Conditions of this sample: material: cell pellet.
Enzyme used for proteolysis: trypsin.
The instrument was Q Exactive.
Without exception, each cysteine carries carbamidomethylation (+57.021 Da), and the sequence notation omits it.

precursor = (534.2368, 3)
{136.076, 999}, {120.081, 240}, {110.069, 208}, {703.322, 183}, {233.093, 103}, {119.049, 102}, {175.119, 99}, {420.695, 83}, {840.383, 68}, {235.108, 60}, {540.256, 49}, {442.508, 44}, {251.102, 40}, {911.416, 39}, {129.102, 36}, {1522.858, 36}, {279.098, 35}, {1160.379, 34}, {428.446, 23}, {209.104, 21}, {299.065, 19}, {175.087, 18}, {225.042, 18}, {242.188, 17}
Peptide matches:
1) YDFYTAHYYAMR (prob. 0.99)
Modified residues: none | Molecular formula: C76H97N17O20S | Mass error: +4.3 ppm | Bonds covered: 6 of 11 | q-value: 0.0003 | From protein: Uncharacterized protein (HMPREF9195_00637, A0AA87NS27) | Observed mass: 1599.689 Da
Assignments: 175.119 y1, 540.256 y4, 703.322 y5, 840.383 y6, 420.695 y6++, 911.416 y7, 279.098 b2, 251.102 a2, 209.104 int. AH, 235.108 int. YA, 110.069 imm. H, 120.081 imm. F, 136.076 imm. Y